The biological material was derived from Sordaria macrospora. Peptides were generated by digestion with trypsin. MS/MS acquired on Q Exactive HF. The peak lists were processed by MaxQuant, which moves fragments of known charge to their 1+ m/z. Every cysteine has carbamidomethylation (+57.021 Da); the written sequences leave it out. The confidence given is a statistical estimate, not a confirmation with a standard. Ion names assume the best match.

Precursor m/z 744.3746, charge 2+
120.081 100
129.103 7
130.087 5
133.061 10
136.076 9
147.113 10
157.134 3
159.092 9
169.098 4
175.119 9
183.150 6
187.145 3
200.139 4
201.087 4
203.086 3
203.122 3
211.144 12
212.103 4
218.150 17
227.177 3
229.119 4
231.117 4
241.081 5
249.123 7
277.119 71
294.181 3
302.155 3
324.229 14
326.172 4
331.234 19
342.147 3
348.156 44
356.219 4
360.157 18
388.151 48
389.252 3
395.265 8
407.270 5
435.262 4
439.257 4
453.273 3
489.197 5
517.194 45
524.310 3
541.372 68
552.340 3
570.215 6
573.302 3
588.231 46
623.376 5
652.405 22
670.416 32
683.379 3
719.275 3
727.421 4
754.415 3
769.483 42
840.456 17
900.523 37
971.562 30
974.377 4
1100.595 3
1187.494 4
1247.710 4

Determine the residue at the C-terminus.
Lysine, symbol K.

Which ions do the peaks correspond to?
[(120.081, "imm. F"), (129.103, "y1-H2O"), (130.087, "y1-NH3"), (147.113, "y1"), (183.150, "int PL-CO"), (200.139, "y2-H2O"), (201.087, "int EA"), (203.086, "int AM"), (203.122, "int MV-CO"), (211.144, "int PL"), (218.150, "y2"), (227.177, "int LL"), (229.119, "int VE"), (231.117, "int MV"), (241.081, "b2"), (249.123, "int EF-CO"), (277.119, "int EF"), (302.155, "int AMV"), (324.229, "int PLL"), (326.172, "int VEP"), (331.234, "y3"), (348.156, "int FEA"), (360.157, "a3"), (388.151, "b3"), (395.265, "int PLLA"), (439.257, "int VEPL"), (453.273, "int EPLL"), (489.197, "a4"), (517.194, "b4"), (541.372, "y5"), (570.215, "b5-H2O"), (588.231, "b5"), (652.405, "y6-H2O"), (670.416, "y6"), (719.275, "b6"), (769.483, "y7"), (900.523, "y8"), (971.562, "y9"), (1100.595, "y10")]

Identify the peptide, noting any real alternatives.
1. [Gln->pyro-Glu]-QEFEAMVEPLLAK, 0.99

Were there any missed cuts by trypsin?
No.

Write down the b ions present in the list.
b2, b3, b4, b5 and b6.

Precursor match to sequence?
Compared with the calculated m/z (744.3762), the error amounts to -2.1 ppm.